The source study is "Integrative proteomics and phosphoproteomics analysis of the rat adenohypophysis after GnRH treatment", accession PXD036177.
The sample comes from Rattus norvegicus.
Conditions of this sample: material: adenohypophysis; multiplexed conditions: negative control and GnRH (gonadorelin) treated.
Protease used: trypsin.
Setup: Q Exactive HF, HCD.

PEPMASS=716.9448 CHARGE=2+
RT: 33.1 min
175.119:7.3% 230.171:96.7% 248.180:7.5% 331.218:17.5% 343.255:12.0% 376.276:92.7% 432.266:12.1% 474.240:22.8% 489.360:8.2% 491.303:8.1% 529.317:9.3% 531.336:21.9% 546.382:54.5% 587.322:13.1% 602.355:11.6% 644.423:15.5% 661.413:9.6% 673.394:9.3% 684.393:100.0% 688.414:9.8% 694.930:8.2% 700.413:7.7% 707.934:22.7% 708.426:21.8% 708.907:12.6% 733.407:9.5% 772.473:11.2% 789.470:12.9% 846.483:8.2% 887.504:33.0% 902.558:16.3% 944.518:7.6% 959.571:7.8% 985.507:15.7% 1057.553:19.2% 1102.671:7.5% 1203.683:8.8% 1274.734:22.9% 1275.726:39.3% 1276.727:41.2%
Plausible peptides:
- [+229.1629]-TTVIQDGIK[+229.1629] - 99%
Modified residues: a TMT 6/10/11-plex tag on the N-terminus and a TMT 6/10/11-plex tag on K9; Formula: C58[13C]8H115N13[15N]2O19; Share of listed intensity explained: 53%; Bond coverage: 8 of 8; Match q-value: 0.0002; From protein: General transcription factor 3C polypeptide 1 (Gtf3c1, Q63505); Taxon: Rattus norvegicus; Stretches of unproven order: none
Assigned peaks:
230.171 → tag ion
331.218 → b1
376.276 → y1
432.266 → b2
489.360 → y2
531.336 → b3
546.382 → y3
644.423 → b4
661.413 → y4
707.934 → precursor-H2O(2+)
708.426 → precursor-NH3(2+)
772.473 → b5
789.470 → y5
887.504 → b6
902.558 → y6
944.518 → b7
1102.671 → y8
Probable co-eluting peptide: [+229.1629]-EDILNAGDK[+229.1629] (2+, m/z 716.91): b2 474.240, y2 491.303, b3 587.322, b4 700.413, y5 733.407, y7 959.571